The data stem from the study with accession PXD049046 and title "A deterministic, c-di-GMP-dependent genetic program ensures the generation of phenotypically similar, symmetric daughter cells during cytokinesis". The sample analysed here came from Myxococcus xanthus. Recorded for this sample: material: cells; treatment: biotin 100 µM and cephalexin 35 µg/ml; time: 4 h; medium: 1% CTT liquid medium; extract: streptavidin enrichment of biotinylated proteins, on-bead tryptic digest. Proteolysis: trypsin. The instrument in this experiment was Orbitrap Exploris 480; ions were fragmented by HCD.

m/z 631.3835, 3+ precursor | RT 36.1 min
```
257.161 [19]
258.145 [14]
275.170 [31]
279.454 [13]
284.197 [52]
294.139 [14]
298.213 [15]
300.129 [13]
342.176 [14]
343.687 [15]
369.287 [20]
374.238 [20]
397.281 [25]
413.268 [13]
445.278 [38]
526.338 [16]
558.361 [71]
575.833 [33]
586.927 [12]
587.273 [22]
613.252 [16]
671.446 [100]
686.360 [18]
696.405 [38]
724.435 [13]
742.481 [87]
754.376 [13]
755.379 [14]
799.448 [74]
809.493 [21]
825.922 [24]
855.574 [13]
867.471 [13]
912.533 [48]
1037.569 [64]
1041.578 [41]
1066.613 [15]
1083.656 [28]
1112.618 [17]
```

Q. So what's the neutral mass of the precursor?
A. 1891.129 Da, where the mass equals 3 times (m/z − 1.00728).

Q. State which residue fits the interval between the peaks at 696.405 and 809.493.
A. A gap of 113.088 fits leucine or isoleucine (L/I), residue mass 113.084.

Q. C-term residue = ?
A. Residue: lysine (K).

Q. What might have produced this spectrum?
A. IGLIGGGQIGGNLALLAVQK - almost certain, 99%

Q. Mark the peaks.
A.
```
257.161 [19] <y2-H2O>
258.145 [14] <y2-NH3>
275.170 [31] <y2>
279.454 [13] <unknown>
284.197 [52] <b3>
294.139 [14] <unknown>
298.213 [15] <internal-LAL>
300.129 [13] <internal-GGGQ>
342.176 [14] <internal-IGGN>
343.687 [15] <unknown>
369.287 [20] <a4>
374.238 [20] <y3>
397.281 [25] <b4>
413.268 [13] <unknown>
445.278 [38] <y4>
526.338 [16] <unknown>
558.361 [71] <y5>
575.833 [33] <unknown>
586.927 [12] <unknown>
587.273 [22] <unknown>
613.252 [16] <unknown>
671.446 [100] <y6>
686.360 [18] <unknown>
696.405 [38] <b8>
724.435 [13] <unknown>
742.481 [87] <y7>
754.376 [13] <unknown>
755.379 [14] <unknown>
799.448 [74] <unknown>
809.493 [21] <b9>
825.922 [24] <unknown>
855.574 [13] <y8>
867.471 [13] <unknown>
912.533 [48] <unknown>
1037.569 [64] <b12>
1041.578 [41] <unknown>
1066.613 [15] <y11-NH3>
1083.656 [28] <y11>
1112.618 [17] <unknown>
```

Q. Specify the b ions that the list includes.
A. b3, b4, b8, b9 and b12.

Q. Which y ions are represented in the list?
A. y2, y3, y4, y5, y6, y7, y8 and y11.

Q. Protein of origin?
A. Malate dehydrogenase (mdh, Q6ZZC6), residues 9 to 28.

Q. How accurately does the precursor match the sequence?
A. theoretical_mz=631.3824; error=+1.7 ppm.